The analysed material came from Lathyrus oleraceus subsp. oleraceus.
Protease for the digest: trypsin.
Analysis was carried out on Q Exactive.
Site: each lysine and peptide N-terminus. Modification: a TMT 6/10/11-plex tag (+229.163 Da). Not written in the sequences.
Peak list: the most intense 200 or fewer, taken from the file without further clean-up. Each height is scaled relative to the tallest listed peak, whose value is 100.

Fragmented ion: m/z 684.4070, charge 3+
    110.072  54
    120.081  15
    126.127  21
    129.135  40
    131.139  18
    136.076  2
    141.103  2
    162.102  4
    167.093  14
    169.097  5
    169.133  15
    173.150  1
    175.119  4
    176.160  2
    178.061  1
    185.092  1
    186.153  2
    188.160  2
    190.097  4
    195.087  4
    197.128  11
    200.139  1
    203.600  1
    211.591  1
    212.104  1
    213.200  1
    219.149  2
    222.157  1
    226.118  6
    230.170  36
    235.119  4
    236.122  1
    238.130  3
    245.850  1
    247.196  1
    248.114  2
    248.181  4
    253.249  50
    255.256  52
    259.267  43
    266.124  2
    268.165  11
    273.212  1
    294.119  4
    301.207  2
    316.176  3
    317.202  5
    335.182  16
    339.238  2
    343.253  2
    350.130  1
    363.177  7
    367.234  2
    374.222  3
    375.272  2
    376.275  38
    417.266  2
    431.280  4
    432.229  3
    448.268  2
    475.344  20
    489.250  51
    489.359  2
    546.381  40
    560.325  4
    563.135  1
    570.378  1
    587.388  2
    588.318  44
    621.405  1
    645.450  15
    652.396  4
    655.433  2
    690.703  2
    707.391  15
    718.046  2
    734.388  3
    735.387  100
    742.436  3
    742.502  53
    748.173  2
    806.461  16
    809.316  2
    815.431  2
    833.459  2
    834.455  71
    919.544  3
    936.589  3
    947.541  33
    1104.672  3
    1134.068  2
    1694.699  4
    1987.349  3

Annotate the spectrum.
376.275 y1+ | 475.344 y2+ | 546.381 y3+ | 645.450 y4+ | 742.502 y5+ | 936.589 y7+ | 1104.672 y9+ | 317.202 b1+ | 374.222 b2+ | 489.250 b3+ | 588.318 b4+ | 735.387 b5+ | 834.455 b6+ | 947.541 b7+ | 560.325 a4+ | 707.391 a5+ | 806.461 a6+ | 919.544 a7+ | 141.103 int. PA-CO | 167.093 int. GH-CO | 169.097 int. PA | 169.133 int. PV-CO | 195.087 int. GH | 197.128 int. PV | 226.118 int. PAG | 235.119 int. HP | 266.124 int. AGH | 268.165 int. PVA | 363.177 int. PAGH | 367.234 int. PVAV | 110.072 imm(H) | 120.081 imm(F) | 230.170 tag ion | 126.127 reporter ion | 129.135 reporter ion | 131.139 reporter ion | 236.122 int. HP 13C

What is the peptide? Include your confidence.
SGDVFVIPAGHPVAVK (prob. 99%)